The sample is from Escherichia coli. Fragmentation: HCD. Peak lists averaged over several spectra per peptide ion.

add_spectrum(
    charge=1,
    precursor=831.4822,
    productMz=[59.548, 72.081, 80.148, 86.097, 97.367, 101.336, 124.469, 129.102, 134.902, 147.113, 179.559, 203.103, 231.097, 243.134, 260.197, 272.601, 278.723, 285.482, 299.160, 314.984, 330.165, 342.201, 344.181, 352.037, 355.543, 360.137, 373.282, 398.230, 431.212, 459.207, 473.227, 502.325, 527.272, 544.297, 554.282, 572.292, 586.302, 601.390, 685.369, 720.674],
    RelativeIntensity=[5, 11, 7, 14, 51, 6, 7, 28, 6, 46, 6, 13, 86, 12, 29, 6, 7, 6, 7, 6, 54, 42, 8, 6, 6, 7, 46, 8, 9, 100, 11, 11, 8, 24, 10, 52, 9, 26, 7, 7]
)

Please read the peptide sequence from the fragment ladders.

The precursor at m/z 831.4822, charge 1+, has a neutral mass of 830.475 Da.

For the y series, read from the C-terminus and start from water plus a proton (19.018):
y1 147.113: +128.095 = K
y2 260.197: +113.084 = L/I
y3 373.282: +113.085 = L/I
y4 502.325: +129.043 = E
y5 601.390: +99.065 = V
Intact peptide (MH+) less the final y ion: 230.09 = perhaps E + T, or M + V (order unknown)

The b series is read from the N-terminus and starts from a proton (1.007):
b2 231.097: +230.090 = perhaps E + T, or M + V (order unknown)
b3 330.165: +99.068 = V
b4 459.207: +129.042 = E
b5 572.292: +113.085 = L/I
b6 685.369: +113.077 = L/I
The whole peptide (MH+ - H2O) lies 128.10 above the last b ion, matching K

Partial sequence: [230.090]VELLK. Mass does not tell L from I, so L stands for either.

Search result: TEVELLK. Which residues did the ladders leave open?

- TE: calculated 230.090, observed 230.090
Its calculated mass is 830.475 Da, and the precursor gives 830.475.

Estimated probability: 0.99
Identified fragments: 72.081 (immonium V), 86.097 (immonium L/I), 129.102 (y1-H2O+), 147.113 (y1+), 203.103 (a2+), 231.097 (b2+), 243.134 (int EL), 260.197 (y2+), 330.165 (b3+), 342.201 (int VEL), 373.282 (y3+), 431.212 (a4+), 459.207 (b4+), 502.325 (y4+), 544.297 (a5+), 554.282 (b5-H2O+), 572.292 (b5+), 601.390 (y5+), 685.369 (b6+)